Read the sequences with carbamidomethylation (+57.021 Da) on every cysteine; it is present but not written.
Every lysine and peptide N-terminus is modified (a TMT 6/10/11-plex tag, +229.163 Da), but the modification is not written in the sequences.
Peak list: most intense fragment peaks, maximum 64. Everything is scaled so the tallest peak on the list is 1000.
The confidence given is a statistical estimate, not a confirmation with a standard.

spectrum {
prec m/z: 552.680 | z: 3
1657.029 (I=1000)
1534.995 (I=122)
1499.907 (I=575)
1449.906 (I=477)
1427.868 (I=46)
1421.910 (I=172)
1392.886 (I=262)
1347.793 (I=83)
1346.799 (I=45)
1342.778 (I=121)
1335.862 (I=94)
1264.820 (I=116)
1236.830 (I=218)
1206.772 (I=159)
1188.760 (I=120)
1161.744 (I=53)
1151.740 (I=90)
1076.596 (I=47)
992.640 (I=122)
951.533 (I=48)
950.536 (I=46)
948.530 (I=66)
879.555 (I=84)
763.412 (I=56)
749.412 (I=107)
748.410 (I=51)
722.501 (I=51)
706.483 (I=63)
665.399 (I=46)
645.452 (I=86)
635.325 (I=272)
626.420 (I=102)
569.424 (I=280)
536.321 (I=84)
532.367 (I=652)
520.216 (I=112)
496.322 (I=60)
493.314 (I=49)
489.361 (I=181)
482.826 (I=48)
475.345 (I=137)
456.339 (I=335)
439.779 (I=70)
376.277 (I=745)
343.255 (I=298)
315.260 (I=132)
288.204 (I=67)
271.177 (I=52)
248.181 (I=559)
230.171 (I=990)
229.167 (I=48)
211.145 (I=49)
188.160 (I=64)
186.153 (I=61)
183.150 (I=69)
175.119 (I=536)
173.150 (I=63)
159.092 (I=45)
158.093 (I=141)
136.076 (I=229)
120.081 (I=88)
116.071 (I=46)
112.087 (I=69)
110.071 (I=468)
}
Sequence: YKQLLTYIR
Posterior probability: 90%
Explained intensity: 20%
Bond coverage: 4 of 8
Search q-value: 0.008
Measured neutral mass: 1655.018 Da
Order not shown by the fragments: Y1-Q3, L5-Y7
Assignments:
175.119: y1
288.204: y2
665.399: y5
439.779: b3²⁺
496.322: b4²⁺
158.093: y1-NH3
271.177: y2-NH3
722.501: a2
112.087: imm(R-NH3)
136.076: imm(Y)
230.171: cleaved tag

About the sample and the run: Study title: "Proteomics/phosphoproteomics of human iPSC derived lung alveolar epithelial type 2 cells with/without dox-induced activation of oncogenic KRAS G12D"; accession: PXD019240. Organism: Homo sapiens. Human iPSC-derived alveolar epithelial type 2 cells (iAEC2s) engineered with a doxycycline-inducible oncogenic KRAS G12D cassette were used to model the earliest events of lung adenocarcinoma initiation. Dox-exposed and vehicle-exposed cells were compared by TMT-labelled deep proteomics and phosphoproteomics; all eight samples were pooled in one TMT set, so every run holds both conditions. Experimental condition: strain: iPSC line with NKX2-1 GFP and SFTPC tdTomato reporters; material: iPSC-derived alveolar epithelial type 2 cells; genotype: doxycycline-inducible KRAS G12D in AAVS1; extract: whole proteome; tmt mix: doxycycline vs vehicle. Proteolysis: trypsin. MS instrument: Q Exactive HF-X. The peak lists were processed by MaxQuant, which moves fragments of known charge to their 1+ m/z.